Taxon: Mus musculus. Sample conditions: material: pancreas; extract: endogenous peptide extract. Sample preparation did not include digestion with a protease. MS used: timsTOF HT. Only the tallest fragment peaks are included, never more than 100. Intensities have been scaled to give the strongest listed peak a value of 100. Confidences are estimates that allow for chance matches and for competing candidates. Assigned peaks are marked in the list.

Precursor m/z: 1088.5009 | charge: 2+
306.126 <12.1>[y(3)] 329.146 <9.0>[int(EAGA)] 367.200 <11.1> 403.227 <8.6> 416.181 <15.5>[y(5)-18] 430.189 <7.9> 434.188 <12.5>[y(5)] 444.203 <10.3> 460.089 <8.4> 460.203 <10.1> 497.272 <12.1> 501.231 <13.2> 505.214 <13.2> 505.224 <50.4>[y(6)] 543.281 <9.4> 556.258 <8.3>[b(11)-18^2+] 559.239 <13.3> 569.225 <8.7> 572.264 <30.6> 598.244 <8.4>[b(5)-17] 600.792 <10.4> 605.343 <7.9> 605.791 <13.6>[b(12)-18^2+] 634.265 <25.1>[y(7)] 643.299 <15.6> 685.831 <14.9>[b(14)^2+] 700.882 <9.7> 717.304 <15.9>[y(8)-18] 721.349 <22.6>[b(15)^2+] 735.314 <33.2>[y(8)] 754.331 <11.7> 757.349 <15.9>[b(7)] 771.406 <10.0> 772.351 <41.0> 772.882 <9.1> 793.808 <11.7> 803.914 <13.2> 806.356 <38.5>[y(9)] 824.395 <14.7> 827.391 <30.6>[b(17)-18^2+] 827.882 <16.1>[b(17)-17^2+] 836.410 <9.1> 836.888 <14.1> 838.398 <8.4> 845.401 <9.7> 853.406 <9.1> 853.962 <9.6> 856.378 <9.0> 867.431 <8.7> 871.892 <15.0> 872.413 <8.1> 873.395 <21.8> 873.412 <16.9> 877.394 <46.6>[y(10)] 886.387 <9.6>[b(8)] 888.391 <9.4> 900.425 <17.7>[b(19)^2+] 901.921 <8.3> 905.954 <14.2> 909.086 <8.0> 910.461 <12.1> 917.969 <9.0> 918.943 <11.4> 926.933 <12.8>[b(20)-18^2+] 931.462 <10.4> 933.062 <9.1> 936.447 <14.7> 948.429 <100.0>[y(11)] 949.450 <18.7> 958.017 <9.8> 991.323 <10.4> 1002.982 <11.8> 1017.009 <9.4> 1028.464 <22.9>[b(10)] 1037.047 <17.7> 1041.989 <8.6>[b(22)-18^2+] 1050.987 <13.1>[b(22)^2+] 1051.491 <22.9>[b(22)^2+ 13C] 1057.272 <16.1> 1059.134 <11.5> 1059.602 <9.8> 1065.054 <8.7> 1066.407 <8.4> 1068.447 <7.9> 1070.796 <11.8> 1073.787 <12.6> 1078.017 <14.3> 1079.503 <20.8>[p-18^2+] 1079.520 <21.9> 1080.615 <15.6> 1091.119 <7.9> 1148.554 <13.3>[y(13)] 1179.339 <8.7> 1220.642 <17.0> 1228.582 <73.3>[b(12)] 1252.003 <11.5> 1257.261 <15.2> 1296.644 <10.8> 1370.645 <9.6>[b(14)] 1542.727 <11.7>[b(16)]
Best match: [Acetyl]-SAEREAAEAATVAAATEAGAETG
Confidence in the match: 0.99
Modifications: acetylation on the N-terminus
Mass error: -2.5 ppm
Backbone bonds with an ion: 13 of 22
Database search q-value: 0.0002
From protein: Synaptic vesicle membrane protein VAT-1 homolog (Vat1, Q62465)
Location: 2-24
Protein's organism: Mus musculus
Measured neutral mass: 2174.987 Da
Stretches of unproven order: S1-A7, T11-V12, E21-T22